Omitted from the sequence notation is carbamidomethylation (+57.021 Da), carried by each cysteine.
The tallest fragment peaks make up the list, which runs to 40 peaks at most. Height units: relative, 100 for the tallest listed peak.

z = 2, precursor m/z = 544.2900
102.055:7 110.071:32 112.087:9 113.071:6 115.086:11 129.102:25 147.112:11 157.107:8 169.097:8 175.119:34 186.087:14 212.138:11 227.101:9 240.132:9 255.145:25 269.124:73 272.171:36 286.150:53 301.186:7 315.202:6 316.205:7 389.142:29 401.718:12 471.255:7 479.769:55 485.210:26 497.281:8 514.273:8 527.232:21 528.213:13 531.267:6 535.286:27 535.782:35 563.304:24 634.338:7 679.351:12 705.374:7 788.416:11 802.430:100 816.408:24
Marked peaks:
175.119,y(1) +R
272.171,y(2) +P
563.304,y(5) +PGH
634.338,y(6) +A
705.374,y(7) +A
802.430,y(8) +P
401.718,y(8)^2+
479.769,y(9)^2+ +R
286.150,b(2) +ER
679.351,b(7)
816.408,b(8) +H
157.107,y(1)-H2O
255.145,y(2)-NH3
471.255,y(9)-NH3^2+
269.124,b(2)-NH3
102.055,a(1)
788.416,a(8)
535.286,prec-H2O^2+
535.782,prec-NH3^2+
169.097,internal-PA
240.132,internal-PAA
531.267,internal-PAAPGH
110.071,imm H
112.087,imm R-NH3
Match: ERPAAPGHPR (99%)
Share of listed intensity explained: 74%; Protein match: Ubiquitin domain-containing protein 1 (UBTD1, Q9HAC8); Location: 11-20; Species: Homo sapiens

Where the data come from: The sample is from Homo sapiens. Peptides were fragmented with HCD.